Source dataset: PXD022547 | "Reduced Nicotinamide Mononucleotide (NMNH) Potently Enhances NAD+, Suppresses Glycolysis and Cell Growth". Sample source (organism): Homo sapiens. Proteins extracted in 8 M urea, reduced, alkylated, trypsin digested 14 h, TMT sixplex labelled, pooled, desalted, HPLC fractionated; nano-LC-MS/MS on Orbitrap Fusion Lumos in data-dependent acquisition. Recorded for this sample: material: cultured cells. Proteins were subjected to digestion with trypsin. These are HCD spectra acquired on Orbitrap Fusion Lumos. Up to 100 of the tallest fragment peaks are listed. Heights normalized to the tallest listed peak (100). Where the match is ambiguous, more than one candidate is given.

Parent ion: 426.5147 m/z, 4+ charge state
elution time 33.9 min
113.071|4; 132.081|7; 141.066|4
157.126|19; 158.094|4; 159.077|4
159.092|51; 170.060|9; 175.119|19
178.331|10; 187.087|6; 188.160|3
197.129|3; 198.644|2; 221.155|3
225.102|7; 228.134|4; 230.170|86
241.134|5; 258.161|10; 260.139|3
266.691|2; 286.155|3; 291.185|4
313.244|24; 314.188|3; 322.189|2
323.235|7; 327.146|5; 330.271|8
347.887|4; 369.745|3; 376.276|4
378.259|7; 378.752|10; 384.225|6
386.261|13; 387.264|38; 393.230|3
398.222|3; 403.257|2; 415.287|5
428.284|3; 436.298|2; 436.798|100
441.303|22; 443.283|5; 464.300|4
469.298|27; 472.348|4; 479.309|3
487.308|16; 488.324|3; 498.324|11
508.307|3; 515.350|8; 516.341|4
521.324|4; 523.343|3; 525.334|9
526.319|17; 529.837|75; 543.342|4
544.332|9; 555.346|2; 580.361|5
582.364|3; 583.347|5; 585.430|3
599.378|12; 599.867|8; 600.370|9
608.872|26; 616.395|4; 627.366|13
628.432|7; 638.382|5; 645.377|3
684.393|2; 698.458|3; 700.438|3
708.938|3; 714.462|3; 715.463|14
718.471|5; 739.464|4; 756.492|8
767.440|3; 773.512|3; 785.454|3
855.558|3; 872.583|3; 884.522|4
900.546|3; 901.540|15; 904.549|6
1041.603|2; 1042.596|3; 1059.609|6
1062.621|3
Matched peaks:
436.798 y5^2
230.170 intact tag
529.837 y6^2
159.092 immonium W
387.264 y4^2
469.298 b2-H2O
608.872 y8^2
175.119 y1
526.319 b3-H2O
487.308 b2
627.366 b4-H2O
378.752 y4-NH3^2
258.161 int(WV-CO)
525.334 y9^3
544.332 b3
600.370 y8-H2O^2 M+1
515.350 y2-NH3
756.492 y4-NH3
599.867 y8-H2O^2
323.235 y3^2
628.432 y3-NH3
580.361 y7^2
415.287 int(K[+229.1629]G)
158.094 y1-NH3
228.134 int(VQ)
521.324 y6-NH3^2
159.077 int(GT)
141.066 int(GT-H2O)
855.558 y5-NH3
314.188 b4-H2O^2
872.583 y5
428.284 y5-NH3^2
645.377 b4
286.155 int(WV)
266.691 y2^2
Putative IDs:
  EK[+229.1629]GTWVQLK[+229.1629]R (high, 99%)
Chemical formula: C72[13C]8H133N19[15N]2O19
Mass error: +0.1 ppm
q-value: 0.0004
Protein: Large ribosomal subunit protein eL21 (RPL21, P46778)
Residues: 121-130
Organism: Homo sapiens
Observed mass: 1702.030 Da